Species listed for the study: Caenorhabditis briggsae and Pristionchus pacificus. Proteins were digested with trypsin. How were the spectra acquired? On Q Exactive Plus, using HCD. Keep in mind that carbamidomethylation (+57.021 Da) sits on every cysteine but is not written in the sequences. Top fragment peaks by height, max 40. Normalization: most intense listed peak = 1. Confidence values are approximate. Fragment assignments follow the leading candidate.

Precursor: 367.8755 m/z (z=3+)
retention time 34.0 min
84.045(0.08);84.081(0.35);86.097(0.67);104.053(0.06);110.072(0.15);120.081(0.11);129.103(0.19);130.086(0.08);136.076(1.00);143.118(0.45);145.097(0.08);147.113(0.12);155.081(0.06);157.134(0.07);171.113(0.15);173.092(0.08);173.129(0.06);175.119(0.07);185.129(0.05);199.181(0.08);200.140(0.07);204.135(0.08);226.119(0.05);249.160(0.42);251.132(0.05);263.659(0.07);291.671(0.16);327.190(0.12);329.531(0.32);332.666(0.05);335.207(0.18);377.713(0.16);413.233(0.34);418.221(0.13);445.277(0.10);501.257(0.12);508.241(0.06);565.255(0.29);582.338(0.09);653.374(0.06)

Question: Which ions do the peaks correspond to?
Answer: 84.081 Imm-K-NH3 | 86.097 Imm-L/I | 110.072 Imm-H | 129.103 y1-H2O | 130.086 y1-NH3 | 136.076 Imm-Y | 143.118 internal GL-CO | 145.097 internal AT-CO | 147.113 y1 | 155.081 internal AT-H2O | 157.134 internal IA-CO | 171.113 internal GL | 173.092 internal AT | 185.129 internal IA | 204.135 y2 | 249.160 a2 | 291.671 y6++ | 327.190 y7++ | 377.713 y8++ | 413.233 y9++ | 445.277 y5 | 582.338 y6 | 653.374 y7

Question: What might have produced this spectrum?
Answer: YIATAHGLAGK
Confidence in the match: very strong, 99%

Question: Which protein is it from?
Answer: Gst-8 (WBGene00099365, A0A454Y0H5, Pristionchus pacificus), residues 70 to 80.